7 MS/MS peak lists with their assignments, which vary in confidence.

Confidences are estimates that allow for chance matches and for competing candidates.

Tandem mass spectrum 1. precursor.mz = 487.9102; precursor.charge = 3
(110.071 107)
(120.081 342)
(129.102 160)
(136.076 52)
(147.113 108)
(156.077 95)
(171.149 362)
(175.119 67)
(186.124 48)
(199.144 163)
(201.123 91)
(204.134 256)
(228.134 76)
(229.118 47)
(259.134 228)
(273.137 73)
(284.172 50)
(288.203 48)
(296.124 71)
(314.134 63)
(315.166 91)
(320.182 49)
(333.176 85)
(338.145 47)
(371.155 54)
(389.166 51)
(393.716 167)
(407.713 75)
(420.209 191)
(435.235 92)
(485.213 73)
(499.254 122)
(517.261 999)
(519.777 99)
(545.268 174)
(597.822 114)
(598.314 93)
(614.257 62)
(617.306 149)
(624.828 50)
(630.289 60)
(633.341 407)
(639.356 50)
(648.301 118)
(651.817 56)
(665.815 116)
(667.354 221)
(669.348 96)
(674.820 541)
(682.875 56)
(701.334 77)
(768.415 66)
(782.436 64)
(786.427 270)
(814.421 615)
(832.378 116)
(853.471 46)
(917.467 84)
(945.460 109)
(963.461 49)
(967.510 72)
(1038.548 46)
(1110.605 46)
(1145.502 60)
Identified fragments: y5 at 517.261 | b7 at 814.421 | y12^2+ at 674.820 | F immonium at 120.081 | a7 at 786.427 | y2 at 204.134 | y5^2+ at 259.134 | b6 at 667.354 | y4 at 420.209 | y1-18 at 129.102 | y11^2+ at 617.306 | y6 at 648.301 | y12-18^2+ at 665.815 | b8 at 945.460 | y1 at 147.113 | a3 at 315.166 | a2 at 201.123 | y3 at 333.176 | a8 at 917.467 | b7^2+ at 407.713 | int(PSE-18) at 296.124 | int(PSE) at 314.134 | y6-18 at 630.289 | int(PSEG) at 371.155 | a6 at 639.356 | y9 at 963.461 | y2-18 at 186.124 | b2 at 229.118
Peptide call: IS[Formyl]NRPAFMPSEGK
ID confidence: 45%
Competing matches: LS[Formyl]NRPAFMPSEGK (45%)

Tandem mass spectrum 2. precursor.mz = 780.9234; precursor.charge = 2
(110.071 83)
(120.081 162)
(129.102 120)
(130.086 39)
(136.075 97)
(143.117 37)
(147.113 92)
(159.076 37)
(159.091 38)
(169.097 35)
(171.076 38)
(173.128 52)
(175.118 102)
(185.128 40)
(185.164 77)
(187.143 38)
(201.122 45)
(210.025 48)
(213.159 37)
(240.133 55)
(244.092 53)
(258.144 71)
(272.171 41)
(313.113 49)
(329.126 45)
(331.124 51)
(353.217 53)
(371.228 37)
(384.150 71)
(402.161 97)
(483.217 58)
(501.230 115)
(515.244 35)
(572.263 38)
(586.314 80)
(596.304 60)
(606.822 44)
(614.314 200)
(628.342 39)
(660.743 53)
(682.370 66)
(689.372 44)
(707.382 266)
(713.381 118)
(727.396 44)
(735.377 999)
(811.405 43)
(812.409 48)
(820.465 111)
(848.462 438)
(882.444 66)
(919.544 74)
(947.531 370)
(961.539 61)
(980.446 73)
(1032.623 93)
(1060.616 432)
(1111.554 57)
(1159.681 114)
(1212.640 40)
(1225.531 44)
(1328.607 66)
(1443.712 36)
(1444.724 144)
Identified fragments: y7 at 735.377 | y8 at 848.462 | y10 at 1060.616 | y9 at 947.531 | b7 at 614.314 | b8 at 713.381 | b6 at 501.230 | y11 at 1159.681 | y1 at 175.118 | b5 at 402.161 | int(VL-28) at 185.164 | b5-18 at 384.150 | int(SAV) at 258.144 | b7-18 at 596.304 | b6-18 at 483.217 | int(SAV-18) at 240.133 | b3 at 244.092 | b4 at 331.124 | b4-18 at 313.113 | y2 at 272.171 | int(VL) at 213.159 | int(SAVL) at 371.228 | int(SA) at 159.076
Peptide call: AGDSAVLVLPPS[Formyl]PGPR
ID confidence: 80%

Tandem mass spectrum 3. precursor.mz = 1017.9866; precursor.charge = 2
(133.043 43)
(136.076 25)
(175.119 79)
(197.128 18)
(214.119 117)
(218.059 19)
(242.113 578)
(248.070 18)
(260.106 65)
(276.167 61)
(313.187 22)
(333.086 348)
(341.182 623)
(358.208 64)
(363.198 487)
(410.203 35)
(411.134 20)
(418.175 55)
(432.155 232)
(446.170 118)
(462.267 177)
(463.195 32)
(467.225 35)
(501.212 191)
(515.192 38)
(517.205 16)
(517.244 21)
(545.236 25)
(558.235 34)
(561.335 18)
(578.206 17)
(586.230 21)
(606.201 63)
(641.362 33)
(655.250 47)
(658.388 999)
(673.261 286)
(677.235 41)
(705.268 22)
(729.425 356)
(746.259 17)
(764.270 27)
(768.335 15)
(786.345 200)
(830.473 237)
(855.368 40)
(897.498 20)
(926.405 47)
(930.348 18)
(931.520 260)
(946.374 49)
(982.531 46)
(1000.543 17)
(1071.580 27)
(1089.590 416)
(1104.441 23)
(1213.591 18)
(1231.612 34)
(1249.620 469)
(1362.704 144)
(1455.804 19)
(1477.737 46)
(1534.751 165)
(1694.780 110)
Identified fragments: y6 at 658.388 | b4 at 341.182 | b3 at 242.113 | y3 at 363.198 | y12 at 1249.620 | y11 at 1089.590 | y7 at 729.425 | int(C[Carbamidomethyl]GD) at 333.086 | b7 at 673.261 | y9 at 931.520 | y8 at 830.473 | int(VC[Carbamidomethyl]GD) at 432.155 | b8 at 786.345 | b5 at 501.212 | y4 at 462.267 | y15 at 1534.751 | y13 at 1362.704 | int(C[Carbamidomethyl]GDL) at 446.170 | a3 at 214.119 | y16 at 1694.780 | y1 at 175.119 | int(VC[Carbamidomethyl]) at 260.106 | y2 at 276.167 | b9 at 946.374 | b7-18 at 655.250 | y14 at 1477.737 | C(cam) immonium at 133.043 | b6 at 558.235 | y12-18 at 1231.612 | y6-17 at 641.362 | y11-18 at 1071.580 | b11 at 1104.441 | a4 at 313.187 | int(C[Carbamidomethyl]G) at 218.059 | int(PV) at 197.128 | y5 at 561.335 | y10-18 at 1000.543 | b8-18 at 768.335
Peptide call: [Formyl]-GGVVC[Carbamidomethyl]GDLC[Carbamidomethyl]ASTTAPVVSTR
ID confidence: 90%

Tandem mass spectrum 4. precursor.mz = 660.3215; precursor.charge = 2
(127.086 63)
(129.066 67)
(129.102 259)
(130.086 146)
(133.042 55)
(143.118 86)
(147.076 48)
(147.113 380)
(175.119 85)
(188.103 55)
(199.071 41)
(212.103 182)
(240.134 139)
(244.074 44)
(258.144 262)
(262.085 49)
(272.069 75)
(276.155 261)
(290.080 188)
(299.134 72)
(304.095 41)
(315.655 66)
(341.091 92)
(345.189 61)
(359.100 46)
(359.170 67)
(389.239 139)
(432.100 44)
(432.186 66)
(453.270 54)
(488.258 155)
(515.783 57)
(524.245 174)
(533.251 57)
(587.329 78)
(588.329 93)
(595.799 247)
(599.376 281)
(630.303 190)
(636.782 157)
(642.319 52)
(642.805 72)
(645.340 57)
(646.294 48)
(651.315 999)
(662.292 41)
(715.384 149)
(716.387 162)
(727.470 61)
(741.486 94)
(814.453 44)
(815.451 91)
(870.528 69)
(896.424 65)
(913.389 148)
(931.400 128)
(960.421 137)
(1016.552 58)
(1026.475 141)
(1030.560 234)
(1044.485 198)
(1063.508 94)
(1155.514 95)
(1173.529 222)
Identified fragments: p-18^2+ at 651.315 | y1 at 147.113 | y5 at 599.376 | y2-18 at 258.144 | y2 at 276.155 | y1-18 at 129.102 | y9^2+ at 595.799 | y8 at 1030.560 | b9 at 1173.529 | b8 at 1044.485 | b2 at 290.080 | b7-18 at 913.389 | y1-17 at 130.086 | b8-18 at 1026.475 | y3 at 389.239 | b7 at 931.400 | b9-18 at 1155.514 | y6 at 741.486 | b2-18 at 272.069 | y7 at 870.528 | y8^2+ at 515.783 | C(cam) immonium at 133.042 | int(PLLE) at 453.270 | a2 at 262.085 | b3-18 at 432.100
Peptide call: EC[Carbamidomethyl]C[Carbamidomethyl]EK[Methyl]PLLEK
ID confidence: 70%
Competing matches: EC[Carbamidomethyl]C[Carbamidomethyl]E[Methyl]KPLLEK (20%)

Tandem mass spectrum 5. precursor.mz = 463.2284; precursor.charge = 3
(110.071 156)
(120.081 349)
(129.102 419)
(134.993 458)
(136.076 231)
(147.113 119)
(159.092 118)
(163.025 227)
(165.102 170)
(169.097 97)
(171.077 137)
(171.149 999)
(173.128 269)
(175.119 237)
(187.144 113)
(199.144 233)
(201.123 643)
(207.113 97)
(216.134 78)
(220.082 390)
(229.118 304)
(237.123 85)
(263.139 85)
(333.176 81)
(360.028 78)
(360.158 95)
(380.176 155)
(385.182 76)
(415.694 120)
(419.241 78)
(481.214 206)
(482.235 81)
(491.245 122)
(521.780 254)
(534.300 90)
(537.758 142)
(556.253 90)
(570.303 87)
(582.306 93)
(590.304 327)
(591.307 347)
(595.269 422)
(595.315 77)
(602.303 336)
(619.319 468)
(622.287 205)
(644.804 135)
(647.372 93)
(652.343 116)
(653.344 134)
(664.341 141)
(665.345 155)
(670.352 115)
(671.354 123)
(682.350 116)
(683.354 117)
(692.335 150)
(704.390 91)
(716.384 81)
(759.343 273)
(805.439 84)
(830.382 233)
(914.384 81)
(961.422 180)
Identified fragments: a2 at 171.149 | y10^2+ at 595.269 | y6 at 759.343 | b2 at 199.144 | y7 at 830.382 | y8^2+ at 481.214 | y5 at 622.287 | y8 at 961.422 | H immonium at 110.071 | y6^2+ at 380.176 | y9^2+ at 537.758 | y11^2+ at 644.804 | y4 at 491.245 | y7^2+ at 415.694 | int(DLM) at 360.158 | y4-18^2+ at 237.123 | y2 at 333.176
Peptide call: VVDLMAHMASK[Carbamidomethyl]E
ID confidence: 60%
Competing matches: VVDLMAHMASKE[Carbamidomethyl] (15%)

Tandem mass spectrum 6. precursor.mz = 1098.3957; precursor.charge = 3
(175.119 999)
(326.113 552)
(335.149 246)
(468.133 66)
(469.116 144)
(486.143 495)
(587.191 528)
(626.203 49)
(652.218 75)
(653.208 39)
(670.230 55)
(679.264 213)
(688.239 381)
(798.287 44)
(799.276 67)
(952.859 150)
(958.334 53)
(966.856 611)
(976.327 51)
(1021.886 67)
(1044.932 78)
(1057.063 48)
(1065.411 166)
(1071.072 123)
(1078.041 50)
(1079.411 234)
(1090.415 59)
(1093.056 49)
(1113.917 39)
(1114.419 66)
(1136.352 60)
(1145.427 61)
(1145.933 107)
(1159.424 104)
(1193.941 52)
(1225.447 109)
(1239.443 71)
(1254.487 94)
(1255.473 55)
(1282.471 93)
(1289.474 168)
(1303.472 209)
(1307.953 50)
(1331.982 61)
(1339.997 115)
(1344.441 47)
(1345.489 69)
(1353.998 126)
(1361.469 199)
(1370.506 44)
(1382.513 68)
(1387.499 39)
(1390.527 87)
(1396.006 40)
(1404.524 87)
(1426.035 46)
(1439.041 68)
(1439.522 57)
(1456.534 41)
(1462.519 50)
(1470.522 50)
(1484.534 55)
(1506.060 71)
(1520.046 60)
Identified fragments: y1 at 175.119 | b15^2+ at 966.856 | y2 at 326.113 | y4 at 587.191 | y3 at 486.143 | y5 at 688.239 | b17^2+ at 1079.411 | b5 at 679.264 | b20^2+ at 1303.472 | y10 at 1361.469 | y3-17 at 469.116 | b21^2+ at 1353.998 | b18^2+ at 1159.424 | a10 at 1254.487 | b10 at 1282.471 | b22^2+ at 1404.524 | b19^2+ at 1239.443 | b21-17^2+ at 1345.489 | y6-17 at 799.276 | y3-18 at 468.133 | y8 at 1136.352 | b12-17 at 1439.522 | y5-18 at 670.230 | b23^2+ at 1484.534 | y7 at 976.327 | y20^2+ at 1307.953 | y10-17 at 1344.441 | y6-18 at 798.287 | b12 at 1456.534 | b22-17^2+ at 1396.006
Peptide call: TTC[Carbamidomethyl]C[Carbamidomethyl]RPSC[Carbamidomethyl]C[Carbamidomethyl]VSSC[Carbamidomethyl]C[Carbamidomethyl]RPQC[Carbamidomethyl]C[Carbamidomethyl]QTTC[Carbamidomethyl]C[Trioxidation]R
ID confidence: 90%

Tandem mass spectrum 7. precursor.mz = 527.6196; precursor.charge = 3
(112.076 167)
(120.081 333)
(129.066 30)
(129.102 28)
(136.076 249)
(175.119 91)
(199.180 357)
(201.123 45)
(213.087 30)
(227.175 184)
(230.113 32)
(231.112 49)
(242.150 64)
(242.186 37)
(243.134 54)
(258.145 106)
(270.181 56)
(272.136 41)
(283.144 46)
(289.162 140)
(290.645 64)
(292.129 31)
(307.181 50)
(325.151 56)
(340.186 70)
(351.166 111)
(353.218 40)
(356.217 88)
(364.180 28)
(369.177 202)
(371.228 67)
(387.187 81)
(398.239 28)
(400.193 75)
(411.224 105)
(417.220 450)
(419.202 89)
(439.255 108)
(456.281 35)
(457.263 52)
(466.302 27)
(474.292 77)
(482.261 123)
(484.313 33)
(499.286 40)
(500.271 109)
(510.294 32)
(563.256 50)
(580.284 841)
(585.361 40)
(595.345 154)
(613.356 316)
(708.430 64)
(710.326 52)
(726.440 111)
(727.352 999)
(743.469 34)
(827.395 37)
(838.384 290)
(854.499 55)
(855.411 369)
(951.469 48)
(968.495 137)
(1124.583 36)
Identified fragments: y5 at 727.352 | y4 at 580.284 | y3 at 417.220 | y6 at 855.411 | a2 at 199.180 | F immonium at 120.081 | b5 at 613.356 | y6-17 at 838.384 | Y immonium at 136.076 | int(ETK[Formyl]-18) at 369.177 | b2 at 227.175 | b5-18 at 595.345 | y2 at 289.162 | y7 at 968.495 | b6 at 726.440 | int(LETK[Formyl]) at 500.271 | b4-18 at 439.255 | int(TK[Formyl]) at 258.145 | y1 at 175.119 | b3 at 356.217 | int(ETK[Formyl]) at 387.187 | y3-17 at 400.193 | int(TK[Formyl]L) at 371.228 | y4^2+ at 290.645 | int(LQ) at 242.150 | b6-18 at 708.430 | int(K[Formyl]L) at 270.181 | b7 at 854.499 | int(LE) at 243.134 | y5-17 at 710.326 | b4 at 457.263 | y4-17 at 563.256 | b5^2+ at 307.181 | y7-17 at 951.469 | y2-17 at 272.136 | int(TK[Formyl]LQ) at 499.286 | a5 at 585.361 | int(TK[Formyl]L-18) at 353.218 | int(K[Formyl]L-28) at 242.186 | y8 at 1124.583 | int(YQ) at 292.129 | int(K[Formyl]LQ) at 398.239 | y5^2+ at 364.180
Peptide call: LLETK[Formyl]LQFYQNR
ID confidence: 90%

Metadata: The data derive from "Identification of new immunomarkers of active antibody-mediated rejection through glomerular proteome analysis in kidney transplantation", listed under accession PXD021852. Species of origin: Homo sapiens. The peptides come from proteins digested with trypsin. Tandem mass spectra were obtained on Orbitrap Fusion Lumos.